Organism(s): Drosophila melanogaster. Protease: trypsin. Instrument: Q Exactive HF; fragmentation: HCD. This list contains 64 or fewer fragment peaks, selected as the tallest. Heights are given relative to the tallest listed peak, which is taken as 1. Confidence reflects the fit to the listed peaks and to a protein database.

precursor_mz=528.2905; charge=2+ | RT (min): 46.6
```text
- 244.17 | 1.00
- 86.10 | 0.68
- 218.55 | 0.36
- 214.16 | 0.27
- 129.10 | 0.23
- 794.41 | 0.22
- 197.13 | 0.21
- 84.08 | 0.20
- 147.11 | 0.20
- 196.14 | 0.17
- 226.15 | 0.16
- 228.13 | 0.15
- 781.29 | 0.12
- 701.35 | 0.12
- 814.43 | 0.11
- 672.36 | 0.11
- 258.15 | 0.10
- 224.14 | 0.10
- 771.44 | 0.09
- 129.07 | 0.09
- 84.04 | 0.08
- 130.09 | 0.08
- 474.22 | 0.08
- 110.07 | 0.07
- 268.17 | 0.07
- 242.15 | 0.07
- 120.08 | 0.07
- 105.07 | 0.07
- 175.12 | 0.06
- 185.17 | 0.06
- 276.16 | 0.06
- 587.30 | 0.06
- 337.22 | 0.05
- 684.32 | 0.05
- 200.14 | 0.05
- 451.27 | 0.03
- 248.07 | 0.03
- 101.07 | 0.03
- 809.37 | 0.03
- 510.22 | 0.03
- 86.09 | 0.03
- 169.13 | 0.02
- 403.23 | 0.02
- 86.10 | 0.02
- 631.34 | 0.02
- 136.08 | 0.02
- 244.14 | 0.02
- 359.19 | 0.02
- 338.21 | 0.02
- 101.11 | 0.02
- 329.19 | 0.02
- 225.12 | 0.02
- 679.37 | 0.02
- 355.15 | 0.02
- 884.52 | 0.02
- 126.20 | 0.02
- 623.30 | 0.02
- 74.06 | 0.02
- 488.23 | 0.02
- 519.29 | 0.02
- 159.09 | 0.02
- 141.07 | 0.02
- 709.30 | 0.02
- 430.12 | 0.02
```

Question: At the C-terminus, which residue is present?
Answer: Lysine, written K.

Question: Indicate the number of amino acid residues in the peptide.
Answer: Residues: 9.

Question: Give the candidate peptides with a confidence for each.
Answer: {"QILNIDDPK": "99%"}

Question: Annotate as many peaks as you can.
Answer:
- 147.11: y1
- 244.17: y2
- 359.19: y3
- 474.22: y4
- 587.30: y5
- 701.35: y6
- 814.43: y7
- 242.15: b2
- 129.10: y1-H2O
- 130.09: y1-NH3
- 226.15: y2-H2O
- 684.32: y6-NH3
- 224.14: b2-H2O
- 225.12: b2-NH3
- 337.22: b3-H2O
- 338.21: b3-NH3
- 451.27: b4-H2O
- 679.37: b6-H2O
- 794.41: b7-H2O
- 101.07: a1
- 214.16: a2
- 519.29: precursor-H2O++
- 200.14: int LN-CO
- 228.13: int LN
- 84.04: immonium Q-NH3
- 84.08: immonium K-NH3
- 86.10: immonium L/I
- 101.11: immonium K

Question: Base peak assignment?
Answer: m/z 244.17: y2, the last 2 residues (PK), charge 1+.

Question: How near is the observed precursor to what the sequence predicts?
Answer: Calculated m/z: 528.2902; error: +0.5 ppm.

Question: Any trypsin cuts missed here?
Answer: There are none.

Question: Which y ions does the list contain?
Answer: y1, y2, y3, y4, y5, y6 and y7.